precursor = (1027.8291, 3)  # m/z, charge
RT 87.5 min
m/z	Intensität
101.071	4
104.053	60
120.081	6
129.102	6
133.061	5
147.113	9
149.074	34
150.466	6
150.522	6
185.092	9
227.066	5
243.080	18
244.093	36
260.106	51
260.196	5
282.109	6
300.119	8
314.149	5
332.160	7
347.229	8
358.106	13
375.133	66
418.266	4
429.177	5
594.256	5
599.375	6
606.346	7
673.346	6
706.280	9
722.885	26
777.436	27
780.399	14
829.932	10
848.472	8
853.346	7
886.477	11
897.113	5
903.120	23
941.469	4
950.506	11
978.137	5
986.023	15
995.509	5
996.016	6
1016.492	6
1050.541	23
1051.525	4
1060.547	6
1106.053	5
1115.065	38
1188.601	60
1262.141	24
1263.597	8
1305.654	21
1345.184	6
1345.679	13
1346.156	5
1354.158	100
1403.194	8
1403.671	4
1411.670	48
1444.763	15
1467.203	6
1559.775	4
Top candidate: MQDPSFFEEAQLVDVREPDEISTASIK (99%)
Formula: C134H209N33O48S | Mass error: +0.2 ppm | Intensity explained: 69% | Cleavages seen: 21 of 26 | Stretches of unproven order: M1-Q2, R16-E17, P18-D19, E20-I21, S22-T23
Assignments: 101.071 [immonium Q], 104.053 [immonium M], 120.081 [immonium F], 129.102 [y1-H2O], 147.113 [y1], 185.092 [internal PS], 243.080 [b2-NH3], 244.093 [internal QD], 260.106 [b2], 260.196 [y2], 282.109 [internal DPS-H2O], 300.119 [internal DPS], 314.149 [internal PSF-H2O], 332.160 [internal PSF], 347.229 [y3], 358.106 [b3-NH3], 375.133 [b3], 418.266 [y4], 606.346 [y6], 673.346 [y12(2+)], 706.280 [b6], 722.885 [y13(2+)], 780.399 [y14(2+)], 829.932 [y15(2+)], 848.472 [y8], 853.346 [b7], 886.477 [y16(2+)], 903.120 [y24(3+)], 950.506 [y17(2+)], 986.023 [y18(2+)], 1050.541 [y19(2+)], 1060.547 [y10], 1106.053 [y20-H2O(2+)], 1115.065 [y20(2+)], 1188.601 [y21(2+)], 1262.141 [y22(2+)], 1305.654 [y23(2+)], 1345.184 [y24-H2O(2+)], 1345.679 [y24-H2O(2+) 13C], 1444.763 [y13], 1467.203 [y26-NH3(2+)], 1559.775 [y14]

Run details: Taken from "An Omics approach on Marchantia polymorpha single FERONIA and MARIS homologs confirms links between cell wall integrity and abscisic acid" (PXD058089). The sample comes from Marchantia polymorpha. The study compares Marchantia polymorpha knock-down mutants of the FERONIA homolog (Mpfer-1) and the MARIS homolog (Mpmri-1) with wild-type Tak-1 and Tak-2 by transcriptomics and proteomics. It asks how these cell wall integrity components regulate defense and abscisic acid responses. Recorded for this sample: run type: fraction series; material: thallus with rhizoids; pooled conditions: Tak-1, Tak-2, Mpfer-1, Mpmri-1; extract: strong cation exchange fractionation; fraction: SCX fraction 7. Protein digestion was performed with trypsin. Setup: Q Exactive Plus, HCD.